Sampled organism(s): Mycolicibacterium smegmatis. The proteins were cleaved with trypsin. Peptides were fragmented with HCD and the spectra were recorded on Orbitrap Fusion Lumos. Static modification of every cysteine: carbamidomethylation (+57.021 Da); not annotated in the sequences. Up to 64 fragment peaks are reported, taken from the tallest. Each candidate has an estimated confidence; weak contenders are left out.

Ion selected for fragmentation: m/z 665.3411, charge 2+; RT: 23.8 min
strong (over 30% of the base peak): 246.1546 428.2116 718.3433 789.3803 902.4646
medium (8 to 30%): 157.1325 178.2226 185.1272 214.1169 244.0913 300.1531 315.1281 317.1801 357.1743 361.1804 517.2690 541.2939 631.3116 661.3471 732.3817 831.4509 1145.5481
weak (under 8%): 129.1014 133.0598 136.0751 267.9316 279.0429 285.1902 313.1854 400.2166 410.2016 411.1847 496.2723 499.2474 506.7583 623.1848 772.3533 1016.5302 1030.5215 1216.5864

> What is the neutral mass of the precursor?
First m/z − 1.00728, then × 2: 1328.668 Da.

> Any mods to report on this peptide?
None to report.

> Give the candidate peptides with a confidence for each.
1) IADQLASNGVDAR 99%

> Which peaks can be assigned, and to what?
157.1325 is a(2), 185.1272 is b(2), 244.0913 is int DQ, 246.1546 is y(2), 300.1531 is b(3), 313.1854 is int QLA, 315.1281 is int ADQ, 357.1743 is int DQL, 361.1804 is y(3), 400.2166 is a(4), 410.2016 is b(4)-H2O, 411.1847 is b(4)-NH3, 428.2116 is b(4), 506.7583 is y(10)-H2O 2+, 517.2690 is y(5), 541.2939 is b(5), 631.3116 is y(6), 718.3433 is y(7), 772.3533 is y(8)-NH3, 789.3803 is y(8), 902.4646 is y(9), 1030.5215 is y(10), 1145.5481 is y(11), 1216.5864 is y(12)

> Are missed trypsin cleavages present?
Zero missed sites.

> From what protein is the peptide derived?
ESX-1 secretion system protein EccE1 (eccE1, A0QNL0), residues 221 to 233.

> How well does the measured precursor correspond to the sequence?
The calculated m/z comes out at 665.3415, for an error of -0.6 ppm.